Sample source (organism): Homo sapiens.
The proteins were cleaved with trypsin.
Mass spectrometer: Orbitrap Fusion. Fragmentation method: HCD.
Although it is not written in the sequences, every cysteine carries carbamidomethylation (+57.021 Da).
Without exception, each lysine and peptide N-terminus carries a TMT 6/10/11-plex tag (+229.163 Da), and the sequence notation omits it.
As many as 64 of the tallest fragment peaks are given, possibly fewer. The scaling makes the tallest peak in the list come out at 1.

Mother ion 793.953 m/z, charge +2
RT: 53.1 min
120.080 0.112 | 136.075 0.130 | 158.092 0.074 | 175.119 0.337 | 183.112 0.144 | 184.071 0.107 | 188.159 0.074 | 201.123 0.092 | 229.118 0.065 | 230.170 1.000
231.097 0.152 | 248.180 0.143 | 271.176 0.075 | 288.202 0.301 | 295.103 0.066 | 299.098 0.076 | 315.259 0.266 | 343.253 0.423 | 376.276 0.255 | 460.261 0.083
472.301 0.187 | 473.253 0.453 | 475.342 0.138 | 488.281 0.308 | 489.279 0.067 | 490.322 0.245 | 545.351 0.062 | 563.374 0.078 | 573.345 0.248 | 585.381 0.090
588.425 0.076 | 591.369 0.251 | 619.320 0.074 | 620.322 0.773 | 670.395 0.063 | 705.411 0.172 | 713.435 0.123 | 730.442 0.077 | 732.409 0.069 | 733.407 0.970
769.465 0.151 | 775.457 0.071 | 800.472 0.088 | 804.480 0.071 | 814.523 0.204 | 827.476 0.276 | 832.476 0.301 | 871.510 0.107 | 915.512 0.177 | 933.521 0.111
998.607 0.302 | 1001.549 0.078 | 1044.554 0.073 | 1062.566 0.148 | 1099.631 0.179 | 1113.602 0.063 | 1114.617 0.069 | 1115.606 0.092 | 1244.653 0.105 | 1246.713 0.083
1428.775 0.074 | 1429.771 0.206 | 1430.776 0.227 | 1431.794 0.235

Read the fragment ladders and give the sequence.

Given a precursor m/z of 793.953 and a charge of 2+, the neutral mass equals 1585.891 Da.

From the C-terminus, the y series, with water plus one proton (19.018) as its origin:
y1 175.119: +156.101 = R
y2 288.202: +113.083 = L/I
y4 488.281: +200.079 = a gap (could be A + E, in either order)
y 1115.606: +627.325 = a gap, left open
y 1244.653: +129.047 = E
What is left from the last y ion to MH+: 342.25 = L/I with the terminal +229.16

Series: b; read from: N-terminus; start: a proton (1.007):
b1 343.253: +342.246 = L/I with the terminal +229.16
b2 472.301: +129.048 = E
b3 585.381: +113.080 = L/I
b4 713.435: +128.054 = Q
b5 800.472: +87.037 = S
b6 871.510: +71.038 = A
b8 1099.631: +228.121 = a gap (could be D + L/I, or E + V, in either order)

Together the steps give LELQSA[gap 228.121][gap 200.079]LR, with each open stretch written as its mass. Any L could be I.

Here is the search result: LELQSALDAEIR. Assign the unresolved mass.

LD weighs 228.111, for the gap of 228.121.
AE weighs 200.080, for the gap of 200.079.
Total: 1585.888 Da calculated, 1585.891 Da from the precursor.

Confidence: 99%
Fragment annotation:
y1-NH3: 158.092
y1: 175.119
intact tag: 230.170
y2-NH3: 271.176
y2: 288.202
a1: 315.259
b1: 343.253
b2: 472.301
y4: 488.281
b3: 585.381
b4: 713.435
b5: 800.472
b6: 871.510
b8: 1099.631
y10: 1115.606
y11: 1244.653